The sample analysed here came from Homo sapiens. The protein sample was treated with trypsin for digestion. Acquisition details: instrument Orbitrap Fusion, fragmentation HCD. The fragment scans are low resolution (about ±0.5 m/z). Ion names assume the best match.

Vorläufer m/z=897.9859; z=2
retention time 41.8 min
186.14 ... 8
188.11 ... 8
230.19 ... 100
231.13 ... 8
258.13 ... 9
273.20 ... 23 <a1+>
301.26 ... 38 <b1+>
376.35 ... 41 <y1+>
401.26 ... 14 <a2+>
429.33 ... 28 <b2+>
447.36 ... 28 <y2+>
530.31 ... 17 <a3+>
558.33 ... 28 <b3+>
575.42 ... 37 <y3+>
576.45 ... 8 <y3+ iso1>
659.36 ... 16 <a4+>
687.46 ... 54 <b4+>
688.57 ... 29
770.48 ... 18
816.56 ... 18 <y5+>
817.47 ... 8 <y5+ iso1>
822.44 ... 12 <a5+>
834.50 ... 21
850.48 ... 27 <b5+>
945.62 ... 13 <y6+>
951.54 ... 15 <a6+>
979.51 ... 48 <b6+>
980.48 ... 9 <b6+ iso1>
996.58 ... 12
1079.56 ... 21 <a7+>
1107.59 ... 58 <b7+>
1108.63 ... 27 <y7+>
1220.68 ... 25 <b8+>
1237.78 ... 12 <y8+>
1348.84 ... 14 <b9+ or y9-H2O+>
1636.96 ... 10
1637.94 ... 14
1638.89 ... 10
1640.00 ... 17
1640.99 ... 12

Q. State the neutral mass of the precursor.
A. Result 1793.957 Da; calc: (m/z − 1.00728) × 2.

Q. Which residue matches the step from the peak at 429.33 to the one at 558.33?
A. Gap: 129.00 | Match: glutamate (E) | Residue mass: 129.04

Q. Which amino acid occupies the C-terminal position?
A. Lysine (K).

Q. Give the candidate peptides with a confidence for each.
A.
1. [TMT6plex]-AQEEYEQIQAK[TMT6plex]: secure, 99%

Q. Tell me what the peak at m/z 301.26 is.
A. m/z 301.26 corresponds to b1+, i.e. the first residue (A), charge 1+.

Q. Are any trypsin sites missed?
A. None.

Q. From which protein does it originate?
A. Thyroid transcription factor 1-associated protein 26 (CCDC59, Q9P031), residues 172 to 182.

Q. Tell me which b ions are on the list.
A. b1, b2, b3, b4, b5, b6, b7 and b8.